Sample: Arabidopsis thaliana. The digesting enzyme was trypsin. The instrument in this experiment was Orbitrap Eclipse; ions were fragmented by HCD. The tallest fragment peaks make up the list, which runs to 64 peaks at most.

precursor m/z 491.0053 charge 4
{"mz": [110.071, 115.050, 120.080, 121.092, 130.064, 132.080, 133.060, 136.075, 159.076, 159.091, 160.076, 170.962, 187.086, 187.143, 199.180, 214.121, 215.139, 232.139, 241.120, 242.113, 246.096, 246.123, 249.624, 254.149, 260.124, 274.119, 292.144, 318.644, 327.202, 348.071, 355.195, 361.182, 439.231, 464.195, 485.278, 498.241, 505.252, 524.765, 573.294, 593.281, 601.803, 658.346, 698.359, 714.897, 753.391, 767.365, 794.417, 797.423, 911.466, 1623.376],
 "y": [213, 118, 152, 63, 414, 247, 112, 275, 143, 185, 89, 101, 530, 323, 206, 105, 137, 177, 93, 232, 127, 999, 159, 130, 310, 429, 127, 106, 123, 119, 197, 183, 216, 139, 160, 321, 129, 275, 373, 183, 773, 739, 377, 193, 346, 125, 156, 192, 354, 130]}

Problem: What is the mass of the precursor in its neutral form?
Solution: The expression (m/z − 1.00728) × 4 evaluates to 1959.992 Da.

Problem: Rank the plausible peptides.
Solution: SWTGTIIGPHNVTVHEGR
Reliability: 0.99

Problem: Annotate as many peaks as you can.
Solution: a2+ (246.123), y11++ (601.803), y12++ (658.346), b2+ (274.119), y6+ (698.359), y10++ (573.294), y8+ (911.466), internal TI-CO (187.143), y4+ (498.241), internal TGT (260.124), y9++ (524.765), internal TGT-H2O (242.113), y12+++ (439.231), imm H (110.071), y7+ (797.423), imm W (159.091), y3+ (361.182), y2+ (232.139), y4++ (249.624), internal TG (159.076), internal TI (215.139)

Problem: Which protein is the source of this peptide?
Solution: (thale cress) hypothetical protein (At3g52560, A0A178VKZ7), residues 48 to 65; it is shared, with other genes numbering 2.